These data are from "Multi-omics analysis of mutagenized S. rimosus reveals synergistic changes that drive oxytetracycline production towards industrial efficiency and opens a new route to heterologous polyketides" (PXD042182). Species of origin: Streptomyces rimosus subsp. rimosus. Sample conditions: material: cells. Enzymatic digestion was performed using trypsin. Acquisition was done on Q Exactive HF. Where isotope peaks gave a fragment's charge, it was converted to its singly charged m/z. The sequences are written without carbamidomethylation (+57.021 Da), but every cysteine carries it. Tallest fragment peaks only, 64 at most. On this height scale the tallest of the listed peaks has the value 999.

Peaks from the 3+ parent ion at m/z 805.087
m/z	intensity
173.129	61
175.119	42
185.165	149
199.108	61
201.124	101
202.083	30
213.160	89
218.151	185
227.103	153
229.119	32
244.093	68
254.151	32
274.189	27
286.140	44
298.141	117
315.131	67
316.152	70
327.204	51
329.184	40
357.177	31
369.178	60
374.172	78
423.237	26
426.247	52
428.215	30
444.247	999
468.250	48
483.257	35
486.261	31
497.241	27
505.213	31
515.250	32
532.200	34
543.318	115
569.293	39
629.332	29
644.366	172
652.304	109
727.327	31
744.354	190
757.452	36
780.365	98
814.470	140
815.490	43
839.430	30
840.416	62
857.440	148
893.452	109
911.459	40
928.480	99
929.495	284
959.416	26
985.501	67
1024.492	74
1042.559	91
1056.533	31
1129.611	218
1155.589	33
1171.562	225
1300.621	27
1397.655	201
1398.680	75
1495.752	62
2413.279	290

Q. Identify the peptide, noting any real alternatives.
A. IVNSSGADIAGADISLDGLTVPEAK
Reliability: very high, 99%

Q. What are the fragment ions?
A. 444.247 is y4; 929.495 is y9; 1171.562 is b13; 1129.611 is y11; 744.354 is b8; 218.151 is y2; 644.366 is y6; 227.103 is internal PE; 185.165 is a2; 857.440 is b9; 814.470 is y8; 298.141 is internal PEA; 543.318 is y5; 201.124 is y2-NH3; 928.480 is b10; 213.160 is b2; 316.152 is internal DIS; 244.093 is internal GAD; 315.131 is internal AGAD; 985.501 is b11; 840.416 is b9-NH3; 199.108 is internal PE-CO; 327.204 is b3; 286.140 is internal LDG; 911.459 is b10-NH3; 329.184 is y3-H2O; 757.452 is y7; 483.257 is b5-H2O; 229.119 is internal DI; 727.327 is b8-NH3; 357.177 is internal GADI; 1056.533 is b12; 839.430 is b9-H2O; 202.083 is internal NS; 629.332 is b7

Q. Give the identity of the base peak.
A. What appears at m/z 444.247 is y4, namely the last 4 residues (PEAK), charge 1+.

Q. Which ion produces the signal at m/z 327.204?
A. The peak at m/z 327.204 comes from b3, that is, the first 3 residues (IVN), charge 1+.